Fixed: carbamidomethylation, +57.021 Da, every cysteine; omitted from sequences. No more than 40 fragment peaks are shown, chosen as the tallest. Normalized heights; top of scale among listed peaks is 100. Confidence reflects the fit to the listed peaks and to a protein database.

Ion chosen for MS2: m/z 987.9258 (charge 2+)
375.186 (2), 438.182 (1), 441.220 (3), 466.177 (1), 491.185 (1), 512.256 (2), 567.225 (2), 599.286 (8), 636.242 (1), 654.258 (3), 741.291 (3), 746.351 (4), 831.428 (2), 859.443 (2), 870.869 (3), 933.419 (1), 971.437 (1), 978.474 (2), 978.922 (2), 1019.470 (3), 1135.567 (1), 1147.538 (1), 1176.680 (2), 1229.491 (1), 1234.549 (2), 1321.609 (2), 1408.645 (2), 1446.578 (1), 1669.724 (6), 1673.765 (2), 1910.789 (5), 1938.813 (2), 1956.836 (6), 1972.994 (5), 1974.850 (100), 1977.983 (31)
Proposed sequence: AYACTSSSQCLFSAFM(ox)K
Assignment confidence: 99%
Also possible: none
Formula: C84H127N21O28S3 | Matched intensity: 71% | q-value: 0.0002 | Stretches of unproven order: A1-Y2, F15-K17
Assignments:
* 438.182 = a4
* 441.220 = y3
* 466.177 = b4
* 512.256 = y4
* 567.225 = b5
* 599.286 = y5
* 636.242 = b6-H2O
* 654.258 = b6
* 741.291 = b7
* 746.351 = y6
* 859.443 = y7
* 870.869 = y15++
* 978.922 = precursor-H2O++
* 1019.470 = y8
* 1147.538 = y9
* 1229.491 = b11
* 1234.549 = y10
* 1321.609 = y11
* 1408.645 = y12
* 1446.578 = b13-NH3
* 1669.724 = y14
* 1974.850 = precursor

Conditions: The specimen is from Phytophthora nicotianae. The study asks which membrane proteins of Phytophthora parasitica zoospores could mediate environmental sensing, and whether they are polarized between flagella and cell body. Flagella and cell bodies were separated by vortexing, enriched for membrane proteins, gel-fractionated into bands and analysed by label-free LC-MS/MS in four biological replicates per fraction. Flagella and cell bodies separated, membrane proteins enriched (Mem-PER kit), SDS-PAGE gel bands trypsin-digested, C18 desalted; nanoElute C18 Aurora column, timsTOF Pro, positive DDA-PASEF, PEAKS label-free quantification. Sample details: material: zoospore flagella membrane fraction; time: zoospore stage; medium: V8 liquid medium, then 2% water agar for 7 days, zoospores released in water; extract: membrane-enriched (Mem-PER), SDS-PAGE gel band in-gel tryptic digest. Protease for the digest: trypsin. Mass spectrometer: timsTOF Pro.